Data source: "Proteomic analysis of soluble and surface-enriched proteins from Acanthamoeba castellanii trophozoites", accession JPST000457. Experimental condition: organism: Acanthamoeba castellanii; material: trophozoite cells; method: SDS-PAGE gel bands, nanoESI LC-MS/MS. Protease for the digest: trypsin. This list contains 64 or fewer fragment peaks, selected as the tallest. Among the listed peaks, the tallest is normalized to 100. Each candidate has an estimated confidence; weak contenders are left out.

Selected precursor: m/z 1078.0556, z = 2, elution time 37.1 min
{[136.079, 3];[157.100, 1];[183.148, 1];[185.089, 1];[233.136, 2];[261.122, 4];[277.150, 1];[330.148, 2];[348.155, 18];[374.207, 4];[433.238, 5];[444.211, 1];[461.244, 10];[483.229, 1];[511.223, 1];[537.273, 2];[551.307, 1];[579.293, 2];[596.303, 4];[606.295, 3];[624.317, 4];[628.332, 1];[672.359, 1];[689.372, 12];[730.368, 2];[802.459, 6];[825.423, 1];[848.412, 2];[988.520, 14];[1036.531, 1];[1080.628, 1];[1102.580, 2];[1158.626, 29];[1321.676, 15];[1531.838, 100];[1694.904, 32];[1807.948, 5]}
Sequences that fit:
1) SPYIYPLYGLGELPQAFAR, probability 99%
Modifications: none
Calculated mass: 2154.1150 Da
Mass error: -8.5 ppm
Matched intensity: 94%
Cleavages seen: 10 of 18
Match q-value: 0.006
Fragment matches: 689.372 (y6), 802.459 (y7), 988.520 (y9), 551.307 (y10^2), 1158.626 (y11), 1321.676 (y12), 1531.838 (y14), 1694.904 (y15), 1807.948 (y16), 185.089 (b2), 348.155 (b3), 461.244 (b4), 624.317 (b5), 672.359 (y6-17), 330.148 (b3-18), 606.295 (b5-18), 1036.531 (b9-18), 157.100 (a2), 433.238 (a4), 596.303 (a5), 261.122 (internal-PY), 277.150 (internal-YI), 374.207 (internal-PYI), 537.273 (internal-PYIY), 136.079 (immonium Y)